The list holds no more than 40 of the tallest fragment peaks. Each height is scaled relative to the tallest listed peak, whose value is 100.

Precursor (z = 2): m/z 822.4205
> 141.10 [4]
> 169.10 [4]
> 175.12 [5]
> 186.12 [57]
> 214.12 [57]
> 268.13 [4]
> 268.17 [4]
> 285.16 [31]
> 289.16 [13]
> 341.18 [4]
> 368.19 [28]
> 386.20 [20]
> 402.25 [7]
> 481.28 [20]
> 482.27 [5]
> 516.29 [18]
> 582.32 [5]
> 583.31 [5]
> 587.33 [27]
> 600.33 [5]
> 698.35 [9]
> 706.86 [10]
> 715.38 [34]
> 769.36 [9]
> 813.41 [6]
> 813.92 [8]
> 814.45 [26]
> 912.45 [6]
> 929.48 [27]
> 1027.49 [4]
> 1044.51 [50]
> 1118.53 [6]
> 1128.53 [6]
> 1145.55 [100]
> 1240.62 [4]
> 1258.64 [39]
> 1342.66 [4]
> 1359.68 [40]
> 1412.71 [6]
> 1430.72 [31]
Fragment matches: 175.12: y1, 289.16: y2, 402.25: y3, 516.29: y4, 587.33: y5, 715.38: y6, 814.45: y7, 929.48: y8, 1044.51: y9, 1145.55: y10, 1258.64: y11, 1359.68: y12, 1430.72: y13, 214.12: b2, 285.16: b3, 386.20: b4, 600.33: b6, 698.35: y6-17, 1240.62: y11-18, 1342.66: y12-17, 1412.71: y13-18, 706.86: y13-18(2+), 268.13: b3-17, 368.19: b4-18, 481.28: b5-18, 582.32: b6-18, 583.31: b6-17, 186.12: a2
Call: NVATLTDDVQANINR - confident, 99%
PTMs: none
Elemental formula: C67H114N22O26
Explained intensity: 91%
Taxon: Enterocloster citroniae
Order not fixed by the main ion series: N1-V2

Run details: Sample details: material: cell lysate; treatment: vehicle (DMSO); time: 4 h. The peptides come from proteins digested with trypsin. These spectra were measured on Orbitrap Fusion.